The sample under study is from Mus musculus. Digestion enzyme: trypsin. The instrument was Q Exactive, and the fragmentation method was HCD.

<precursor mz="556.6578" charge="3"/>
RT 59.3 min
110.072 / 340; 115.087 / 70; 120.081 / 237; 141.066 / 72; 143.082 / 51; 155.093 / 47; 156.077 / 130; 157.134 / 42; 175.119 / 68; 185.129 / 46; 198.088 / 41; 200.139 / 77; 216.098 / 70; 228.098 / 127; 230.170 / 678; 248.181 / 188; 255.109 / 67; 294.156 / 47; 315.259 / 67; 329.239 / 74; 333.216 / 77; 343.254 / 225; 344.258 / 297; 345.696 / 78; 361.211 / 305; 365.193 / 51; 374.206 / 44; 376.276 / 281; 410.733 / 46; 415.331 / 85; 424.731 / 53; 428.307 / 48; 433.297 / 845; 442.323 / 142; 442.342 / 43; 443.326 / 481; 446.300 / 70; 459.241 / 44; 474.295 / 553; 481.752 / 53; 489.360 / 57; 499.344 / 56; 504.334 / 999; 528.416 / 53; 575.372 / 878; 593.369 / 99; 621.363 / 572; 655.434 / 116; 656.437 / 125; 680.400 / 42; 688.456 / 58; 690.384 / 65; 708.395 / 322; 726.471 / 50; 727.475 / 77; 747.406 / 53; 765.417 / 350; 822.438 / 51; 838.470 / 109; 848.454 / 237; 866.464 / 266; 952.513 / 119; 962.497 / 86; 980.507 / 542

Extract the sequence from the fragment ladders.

The 3+ precursor ion, m/z 556.6578, has neutral mass 1666.952 Da.

y series (read from the C-terminus; start 19.018, water plus a proton):
y1 376.276: +357.258 = K(+229.16)
y2 433.297: +57.021 = G
y3 504.334: +71.037 = A
y4 575.372: +71.038 = A
y5 688.456: +113.084 = L/I
Last y ion to MH+: 979.50 = unidentified residues

b series | from N-terminus | start H+ (1.007):
b1 361.211: +360.204 = M with the terminal +229.16
b2 474.295: +113.084 = L/I
b3 621.363: +147.068 = F
b4 708.395: +87.032 = S
b5 765.417: +57.022 = G
b6 866.464: +101.047 = T
b7 980.507: +114.043 = N

The matching sequence is [+229.1629]-MLFSGTNIAAGK[+229.1629], which has a calculated mass of 1666.948 Da. Caveat: nothing in these steps tells L from I.

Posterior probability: 99%
Identified fragments: AA-CO internal = 115.087, immonium F = 120.081, AA internal = 143.082, IA-CO internal = 157.134, IA internal = 185.129, TN-H2O internal = 198.088, TN internal = 216.098, tag ion = 230.170, a1+ = 333.216, b1+ = 361.211, y1+ = 376.276, y2+ = 433.297, a2+ = 446.300, b2+ = 474.295, y3+ = 504.334, y4+ = 575.372, a3+ = 593.369, b3+ = 621.363, a4+ = 680.400, y5+ = 688.456, b4-H2O+ = 690.384, b4+ = 708.395, b5-H2O+ = 747.406, b5+ = 765.417, a6+ = 838.470, b6-H2O+ = 848.454, b6+ = 866.464, a7+ = 952.513, b7-H2O+ = 962.497, b7+ = 980.507